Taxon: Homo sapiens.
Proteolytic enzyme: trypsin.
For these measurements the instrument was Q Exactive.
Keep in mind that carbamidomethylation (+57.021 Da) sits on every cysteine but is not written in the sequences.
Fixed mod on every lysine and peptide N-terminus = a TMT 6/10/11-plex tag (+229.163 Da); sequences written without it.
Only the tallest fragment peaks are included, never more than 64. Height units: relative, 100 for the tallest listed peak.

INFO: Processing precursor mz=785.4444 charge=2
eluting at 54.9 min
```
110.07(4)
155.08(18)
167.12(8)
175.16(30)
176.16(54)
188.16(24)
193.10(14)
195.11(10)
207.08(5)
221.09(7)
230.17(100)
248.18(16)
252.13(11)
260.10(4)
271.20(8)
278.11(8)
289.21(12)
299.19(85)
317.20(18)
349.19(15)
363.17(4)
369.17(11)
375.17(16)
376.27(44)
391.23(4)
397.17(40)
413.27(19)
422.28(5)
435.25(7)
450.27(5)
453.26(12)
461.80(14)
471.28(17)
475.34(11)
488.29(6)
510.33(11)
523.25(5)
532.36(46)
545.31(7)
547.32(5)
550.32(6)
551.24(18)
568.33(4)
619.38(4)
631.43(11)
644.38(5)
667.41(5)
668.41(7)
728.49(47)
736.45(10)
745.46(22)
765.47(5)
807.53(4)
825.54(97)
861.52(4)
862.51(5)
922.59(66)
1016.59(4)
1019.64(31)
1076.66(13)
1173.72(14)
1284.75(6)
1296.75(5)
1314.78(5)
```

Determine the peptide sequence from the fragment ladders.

The precursor appears at m/z 785.4444 with charge 2+; its neutral mass is 1568.874 Da.

y fragments, read from the C-terminus, starting with one water and one proton (19.018):
y1 376.27: +357.25 = K(+229.16)
y2 475.34: +99.07 = V
y3 532.36: +57.02 = G
y4 631.43: +99.07 = V
y5 728.49: +97.06 = P
y6 825.54: +97.05 = P
y7 922.59: +97.05 = P
y8 1019.64: +97.05 = P
y9 1076.66: +57.02 = G
y10 1173.72: +97.06 = P
Between the last y ion and the whole peptide (MH+): 396.16 = S(+79.97) with the terminal +229.16

b series, read from the N-terminus, starting from a proton (1.007):
b1 397.17: +396.16 = S(+79.97) with the terminal +229.16
b3 551.24: +154.07 = possibly G + P (order not shown)

We match the spectrum to S(ph)PGPPPPVGVK, calculated mass 1568.873 Da.

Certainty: 99%
Interpreted peaks: 155.08 internal PG, 167.12 internal PP-28, 195.11 internal PP, 230.17 intact tag, 252.13 internal PGP, 349.19 internal PGPP, 369.17 a1, 376.27 y1, 391.23 internal PPPV, 397.17 b1, 413.27 y6^2+, 450.27 internal PPVGV, 453.26 b3-98, 461.80 y7^2+, 475.34 y2, 488.29 internal PPPPV, 510.33 y8^2+, 523.25 a3, 532.36 y3, 545.31 internal PPPPVG, 547.32 internal PPPVGV, 550.32 b4-98, 551.24 b3, 631.43 y4, 728.49 y5, 736.45 prec-98^2+, 825.54 y6, 922.59 y7, 1019.64 y8, 1076.66 y9, 1173.72 y10